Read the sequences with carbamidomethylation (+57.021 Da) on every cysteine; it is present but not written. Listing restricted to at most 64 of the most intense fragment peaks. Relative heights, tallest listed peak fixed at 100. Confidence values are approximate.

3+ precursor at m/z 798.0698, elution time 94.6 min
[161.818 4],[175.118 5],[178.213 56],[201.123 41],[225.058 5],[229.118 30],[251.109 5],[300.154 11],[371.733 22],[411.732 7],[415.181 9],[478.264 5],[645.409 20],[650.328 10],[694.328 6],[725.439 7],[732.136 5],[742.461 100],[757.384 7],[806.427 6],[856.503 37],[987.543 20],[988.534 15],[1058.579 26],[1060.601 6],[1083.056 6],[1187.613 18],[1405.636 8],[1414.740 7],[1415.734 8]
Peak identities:
  175.118 y1
  645.409 y5
  742.461 y6
  371.733 y6^2+
  856.503 y7
  987.543 y8
  1058.579 y9
  1187.613 y10
  1414.740 y12
  229.118 b2
  300.154 b3
  415.181 b4
  1405.636 b12
  725.439 y6-17
  694.328 b12-18^2+
  201.123 a2
  1415.734 y12 isotope
Interpretation: DLADYASK[+114.0429]NLEAMNPPLFLR
Confidence in the match: high
Modifications: a diglycine remnant of ubiquitin on K8
Formula: C106H166N28O33S
Calculated monoisotopic mass: 2391.1893 Da
Precursor mass error: -0.7 ppm
Bonds covered: 11 of 19
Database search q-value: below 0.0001
Protein: Ubiquitin conjugation factor E4 A (UBE4A, Q14139)
Protein's organism: Homo sapiens

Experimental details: The sample under study is from Homo sapiens. Recorded for this sample: strain: HEK293T; material: cells; genotype: mysterin RING finger mutant (H4014N) overexpression; extract: K-ε-GG ubiquitin remnant peptide enrichment. Digestion protease: trypsin. For these measurements the instrument was Orbitrap Fusion Lumos and fragmentation was done by HCD.